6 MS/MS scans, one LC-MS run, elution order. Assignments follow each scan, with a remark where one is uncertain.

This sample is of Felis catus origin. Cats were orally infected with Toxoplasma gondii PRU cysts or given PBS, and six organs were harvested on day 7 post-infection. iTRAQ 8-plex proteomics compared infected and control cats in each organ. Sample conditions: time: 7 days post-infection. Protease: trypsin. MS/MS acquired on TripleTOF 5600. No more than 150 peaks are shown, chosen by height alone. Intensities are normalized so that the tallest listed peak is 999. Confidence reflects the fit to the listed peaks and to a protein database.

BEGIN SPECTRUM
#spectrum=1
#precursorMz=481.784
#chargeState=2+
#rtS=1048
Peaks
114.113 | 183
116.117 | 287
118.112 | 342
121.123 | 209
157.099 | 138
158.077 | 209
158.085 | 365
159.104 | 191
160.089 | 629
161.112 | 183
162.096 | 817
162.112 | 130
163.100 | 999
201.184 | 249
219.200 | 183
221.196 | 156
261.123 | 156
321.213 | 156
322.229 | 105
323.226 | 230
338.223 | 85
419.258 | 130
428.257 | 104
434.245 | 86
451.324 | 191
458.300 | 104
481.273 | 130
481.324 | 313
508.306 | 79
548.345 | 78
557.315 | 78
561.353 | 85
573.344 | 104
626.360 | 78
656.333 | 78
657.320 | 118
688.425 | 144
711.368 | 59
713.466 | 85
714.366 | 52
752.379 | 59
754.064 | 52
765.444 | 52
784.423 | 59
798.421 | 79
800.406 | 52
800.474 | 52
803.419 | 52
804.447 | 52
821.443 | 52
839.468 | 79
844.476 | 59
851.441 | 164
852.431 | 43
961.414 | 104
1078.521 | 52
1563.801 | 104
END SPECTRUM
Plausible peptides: unidentified

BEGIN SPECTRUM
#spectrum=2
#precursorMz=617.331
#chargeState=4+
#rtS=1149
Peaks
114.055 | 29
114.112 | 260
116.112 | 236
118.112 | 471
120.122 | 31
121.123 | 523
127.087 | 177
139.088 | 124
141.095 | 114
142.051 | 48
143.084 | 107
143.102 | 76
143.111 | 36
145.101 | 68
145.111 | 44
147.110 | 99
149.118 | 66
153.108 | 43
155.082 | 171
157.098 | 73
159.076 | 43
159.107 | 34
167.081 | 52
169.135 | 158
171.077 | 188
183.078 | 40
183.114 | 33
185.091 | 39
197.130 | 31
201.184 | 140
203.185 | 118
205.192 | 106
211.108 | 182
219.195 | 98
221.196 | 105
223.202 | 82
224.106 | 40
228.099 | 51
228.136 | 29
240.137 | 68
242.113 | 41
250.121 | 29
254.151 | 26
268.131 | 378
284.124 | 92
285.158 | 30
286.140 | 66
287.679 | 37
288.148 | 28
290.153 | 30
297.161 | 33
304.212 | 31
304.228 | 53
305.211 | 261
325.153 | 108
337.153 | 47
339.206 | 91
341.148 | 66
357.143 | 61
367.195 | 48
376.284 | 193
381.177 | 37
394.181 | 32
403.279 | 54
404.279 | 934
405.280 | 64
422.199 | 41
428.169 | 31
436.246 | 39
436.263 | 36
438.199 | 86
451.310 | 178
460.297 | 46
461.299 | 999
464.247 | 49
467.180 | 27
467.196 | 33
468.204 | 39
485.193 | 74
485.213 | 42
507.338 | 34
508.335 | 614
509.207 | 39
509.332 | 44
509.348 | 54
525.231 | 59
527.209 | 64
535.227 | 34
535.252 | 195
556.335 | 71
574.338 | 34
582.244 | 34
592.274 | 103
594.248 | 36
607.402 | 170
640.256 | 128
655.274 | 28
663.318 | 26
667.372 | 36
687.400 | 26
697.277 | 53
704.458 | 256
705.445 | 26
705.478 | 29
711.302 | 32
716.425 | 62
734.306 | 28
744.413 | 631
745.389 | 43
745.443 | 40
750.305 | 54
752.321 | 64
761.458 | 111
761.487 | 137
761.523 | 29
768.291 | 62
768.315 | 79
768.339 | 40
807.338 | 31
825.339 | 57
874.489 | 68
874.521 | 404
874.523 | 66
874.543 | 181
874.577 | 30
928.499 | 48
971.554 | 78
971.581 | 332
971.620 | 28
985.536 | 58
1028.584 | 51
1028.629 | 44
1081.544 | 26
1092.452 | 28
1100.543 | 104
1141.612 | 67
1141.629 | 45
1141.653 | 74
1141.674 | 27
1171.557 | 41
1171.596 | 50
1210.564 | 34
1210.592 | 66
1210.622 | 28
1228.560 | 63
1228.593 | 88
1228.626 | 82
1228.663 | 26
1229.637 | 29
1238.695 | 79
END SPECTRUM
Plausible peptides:
- (itraq8)-VAFAEFQMTSQNSNVGK(itraq8) (30%)
Fragment assignments: 114.112: reporter; 116.112: reporter; 118.112: reporter; 120.122: reporter; 121.123: reporter; 305.211: intact tag; 376.284: a1; 404.279: b1; 405.280: b1 isotope; 451.310: y1; 508.335: y2; 607.402: y3; 1210.622: b8-H2O; 1228.626: b8; 1229.637: b8 isotope

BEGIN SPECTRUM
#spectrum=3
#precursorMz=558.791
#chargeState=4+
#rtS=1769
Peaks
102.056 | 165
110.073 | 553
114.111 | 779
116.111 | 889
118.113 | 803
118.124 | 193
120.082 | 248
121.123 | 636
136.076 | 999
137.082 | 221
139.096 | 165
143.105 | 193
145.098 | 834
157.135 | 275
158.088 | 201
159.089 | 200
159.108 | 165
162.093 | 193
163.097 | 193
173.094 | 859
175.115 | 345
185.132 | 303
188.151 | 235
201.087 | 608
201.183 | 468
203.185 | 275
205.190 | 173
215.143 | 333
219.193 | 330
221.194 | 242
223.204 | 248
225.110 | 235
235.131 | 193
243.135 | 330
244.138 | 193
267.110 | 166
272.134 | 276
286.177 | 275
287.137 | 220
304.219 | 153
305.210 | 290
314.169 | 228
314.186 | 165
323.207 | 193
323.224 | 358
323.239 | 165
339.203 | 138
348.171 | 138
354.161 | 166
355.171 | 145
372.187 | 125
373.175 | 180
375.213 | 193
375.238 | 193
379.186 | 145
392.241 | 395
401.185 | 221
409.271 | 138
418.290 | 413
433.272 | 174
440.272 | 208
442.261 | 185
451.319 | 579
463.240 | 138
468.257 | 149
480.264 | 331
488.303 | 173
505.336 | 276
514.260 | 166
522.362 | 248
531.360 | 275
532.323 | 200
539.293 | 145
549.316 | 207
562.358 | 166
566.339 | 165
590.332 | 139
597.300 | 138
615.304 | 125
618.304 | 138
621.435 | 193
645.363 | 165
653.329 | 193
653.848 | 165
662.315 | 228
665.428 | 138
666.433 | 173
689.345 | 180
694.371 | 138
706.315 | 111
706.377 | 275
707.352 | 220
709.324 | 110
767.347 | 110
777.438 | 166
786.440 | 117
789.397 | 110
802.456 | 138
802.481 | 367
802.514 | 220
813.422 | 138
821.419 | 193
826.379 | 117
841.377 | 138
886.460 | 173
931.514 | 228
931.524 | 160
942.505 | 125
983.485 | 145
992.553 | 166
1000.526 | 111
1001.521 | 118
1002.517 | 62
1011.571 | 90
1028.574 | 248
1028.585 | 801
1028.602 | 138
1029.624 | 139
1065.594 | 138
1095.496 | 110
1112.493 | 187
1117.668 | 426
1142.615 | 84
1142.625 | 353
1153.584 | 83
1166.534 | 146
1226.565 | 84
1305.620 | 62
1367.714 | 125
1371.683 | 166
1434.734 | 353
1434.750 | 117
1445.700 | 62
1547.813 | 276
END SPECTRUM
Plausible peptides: no reliable match

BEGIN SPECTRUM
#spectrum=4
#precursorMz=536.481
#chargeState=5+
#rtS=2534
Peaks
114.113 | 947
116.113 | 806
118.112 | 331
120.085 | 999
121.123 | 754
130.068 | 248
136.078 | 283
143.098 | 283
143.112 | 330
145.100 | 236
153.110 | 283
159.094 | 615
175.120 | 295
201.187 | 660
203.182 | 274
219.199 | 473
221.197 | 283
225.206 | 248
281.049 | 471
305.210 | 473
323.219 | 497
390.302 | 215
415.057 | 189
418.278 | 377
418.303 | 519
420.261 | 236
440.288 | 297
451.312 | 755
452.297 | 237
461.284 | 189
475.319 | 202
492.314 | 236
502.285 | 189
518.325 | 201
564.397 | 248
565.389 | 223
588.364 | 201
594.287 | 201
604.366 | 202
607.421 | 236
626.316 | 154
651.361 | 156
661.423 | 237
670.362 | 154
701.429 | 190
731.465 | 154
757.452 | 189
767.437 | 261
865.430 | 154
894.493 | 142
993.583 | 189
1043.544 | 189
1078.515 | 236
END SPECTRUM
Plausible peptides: unidentified

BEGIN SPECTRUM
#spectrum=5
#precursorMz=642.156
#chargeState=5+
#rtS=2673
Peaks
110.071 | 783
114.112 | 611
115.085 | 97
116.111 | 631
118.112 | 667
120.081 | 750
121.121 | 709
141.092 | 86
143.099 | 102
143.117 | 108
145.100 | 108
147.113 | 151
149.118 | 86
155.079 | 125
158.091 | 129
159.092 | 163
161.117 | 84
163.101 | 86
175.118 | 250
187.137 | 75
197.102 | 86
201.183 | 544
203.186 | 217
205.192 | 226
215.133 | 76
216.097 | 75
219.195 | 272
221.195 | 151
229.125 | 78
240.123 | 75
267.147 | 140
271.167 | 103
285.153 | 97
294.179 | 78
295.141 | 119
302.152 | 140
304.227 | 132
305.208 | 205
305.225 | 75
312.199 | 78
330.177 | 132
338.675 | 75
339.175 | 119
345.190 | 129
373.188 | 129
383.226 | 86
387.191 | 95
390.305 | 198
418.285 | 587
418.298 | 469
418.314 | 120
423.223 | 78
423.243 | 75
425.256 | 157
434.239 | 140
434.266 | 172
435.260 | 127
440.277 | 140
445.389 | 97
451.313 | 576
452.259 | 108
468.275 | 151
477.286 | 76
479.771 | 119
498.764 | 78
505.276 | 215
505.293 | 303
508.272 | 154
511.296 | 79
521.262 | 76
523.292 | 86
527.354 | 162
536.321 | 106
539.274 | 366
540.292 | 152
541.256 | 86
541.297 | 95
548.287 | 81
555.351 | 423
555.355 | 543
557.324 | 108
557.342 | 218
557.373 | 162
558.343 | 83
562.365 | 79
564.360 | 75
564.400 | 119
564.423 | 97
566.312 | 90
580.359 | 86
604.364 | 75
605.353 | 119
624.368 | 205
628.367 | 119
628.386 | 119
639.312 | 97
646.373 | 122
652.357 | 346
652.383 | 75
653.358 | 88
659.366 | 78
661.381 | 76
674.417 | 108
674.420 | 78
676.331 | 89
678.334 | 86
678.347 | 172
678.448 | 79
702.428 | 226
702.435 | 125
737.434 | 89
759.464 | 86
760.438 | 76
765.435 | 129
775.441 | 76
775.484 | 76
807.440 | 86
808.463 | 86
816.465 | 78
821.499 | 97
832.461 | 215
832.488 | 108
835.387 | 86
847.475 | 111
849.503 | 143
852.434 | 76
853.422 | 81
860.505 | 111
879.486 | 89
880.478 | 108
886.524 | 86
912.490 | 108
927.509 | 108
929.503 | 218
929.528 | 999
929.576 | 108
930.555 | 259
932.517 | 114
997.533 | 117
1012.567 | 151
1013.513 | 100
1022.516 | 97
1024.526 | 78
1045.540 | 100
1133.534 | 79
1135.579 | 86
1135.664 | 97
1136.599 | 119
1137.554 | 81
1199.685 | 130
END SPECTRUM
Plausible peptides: unassigned

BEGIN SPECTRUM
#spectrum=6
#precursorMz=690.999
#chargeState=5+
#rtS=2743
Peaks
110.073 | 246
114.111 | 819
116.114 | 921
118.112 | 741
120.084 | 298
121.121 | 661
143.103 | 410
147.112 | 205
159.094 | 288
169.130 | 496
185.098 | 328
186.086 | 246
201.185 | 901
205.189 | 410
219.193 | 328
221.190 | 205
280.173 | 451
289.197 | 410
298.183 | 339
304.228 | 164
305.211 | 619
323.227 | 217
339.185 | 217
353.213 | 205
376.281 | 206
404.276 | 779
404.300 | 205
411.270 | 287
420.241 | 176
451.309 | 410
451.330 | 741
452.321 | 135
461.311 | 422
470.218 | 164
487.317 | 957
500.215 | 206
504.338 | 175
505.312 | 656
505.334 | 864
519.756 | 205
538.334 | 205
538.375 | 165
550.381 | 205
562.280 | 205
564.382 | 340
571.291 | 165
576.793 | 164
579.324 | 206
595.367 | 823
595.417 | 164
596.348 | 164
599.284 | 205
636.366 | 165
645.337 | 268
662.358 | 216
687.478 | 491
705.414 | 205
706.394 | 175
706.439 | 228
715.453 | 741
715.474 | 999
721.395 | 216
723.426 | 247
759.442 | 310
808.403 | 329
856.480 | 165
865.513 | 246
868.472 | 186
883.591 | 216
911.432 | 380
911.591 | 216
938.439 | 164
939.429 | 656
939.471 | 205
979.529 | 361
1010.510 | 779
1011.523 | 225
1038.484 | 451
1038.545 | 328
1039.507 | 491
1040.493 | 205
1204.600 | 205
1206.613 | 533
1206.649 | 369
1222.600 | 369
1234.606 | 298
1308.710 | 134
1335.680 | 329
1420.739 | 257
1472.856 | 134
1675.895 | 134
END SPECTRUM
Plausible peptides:
- (itraq8)-VTPLPVPGERPPSSMVPSILINAAQGSK(itraq8) (85%)
Share of listed intensity explained: 33% | Protein's organism: Felis catus | Order not shown by the fragments: P3-L4, P5-V6, P7-I21, G26-K28
Fragment assignments: 114.111: reporter; 116.114: reporter; 118.112: reporter; 121.121: reporter; 305.211: intact tag; 353.213: y4-H2O++; 376.281: a1; 404.276: b1; 487.317: b2-H2O; 500.215: int PPSSM; 505.334: b2; 595.367: y3; 599.284: int PPSSMV; 705.414: y4-H2O; 706.394: y4-NH3; 715.474: b4; 723.426: y4; 865.513: y6; 883.591: a6; 911.591: b6; 979.529: y7